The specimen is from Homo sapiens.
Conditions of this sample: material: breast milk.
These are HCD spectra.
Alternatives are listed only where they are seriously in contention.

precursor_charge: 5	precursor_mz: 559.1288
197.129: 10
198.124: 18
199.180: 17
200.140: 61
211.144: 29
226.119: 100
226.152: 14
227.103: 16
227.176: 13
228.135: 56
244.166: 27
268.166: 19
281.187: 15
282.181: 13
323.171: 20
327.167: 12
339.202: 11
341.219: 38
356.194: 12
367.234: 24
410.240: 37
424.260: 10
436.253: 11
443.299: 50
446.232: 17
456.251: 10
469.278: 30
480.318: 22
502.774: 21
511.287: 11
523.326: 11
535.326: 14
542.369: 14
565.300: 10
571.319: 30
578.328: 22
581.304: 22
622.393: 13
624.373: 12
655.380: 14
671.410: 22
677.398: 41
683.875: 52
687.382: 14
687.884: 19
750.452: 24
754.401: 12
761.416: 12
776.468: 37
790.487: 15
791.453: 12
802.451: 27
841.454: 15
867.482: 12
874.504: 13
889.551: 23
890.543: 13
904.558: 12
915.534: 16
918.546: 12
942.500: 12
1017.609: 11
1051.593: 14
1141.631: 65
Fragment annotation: y(4) at 443.30; y(5) at 542.37; y(6) at 671.41; y(7) at 802.45; y(8) at 915.53; y(10) at 1141.63; y(10) 2+ at 571.32; y(12) 2+ at 683.88; y(12) 3+ at 456.25; b(2) at 228.14; b(3) at 341.22; b(6) at 622.39; b(7) at 750.45; b(9) at 918.55; b(10) at 1017.61; a(2) at 200.14; a(9) at 890.54; PAV internal at 268.17; PLA internal at 282.18; PQP internal at 323.17; PAVV internal at 367.23; PLAQ internal at 410.24; PAVVL internal at 480.32; PQPEI internal at 565.30; PLAQPA internal at 578.33
Match: NILPLAQPAVVLPVPQPEIMEVPKAK
ID confidence: confident, 99%
Modifications: none | Elemental formula: C130H219N31O34S | Calculated monoisotopic mass: 2790.6081 Da | Precursor error: -0.2 ppm | Intensity explained: 48% | Bond coverage: 13 of 25 | Source protein: Beta-casein (CSN2, P05814) | Observed mass: 2790.608 Da | Residues the ladder does not order: N1-I2, P4-A6, P8-A9, V11-V14, P15-Q16, P17-E18, P23-K26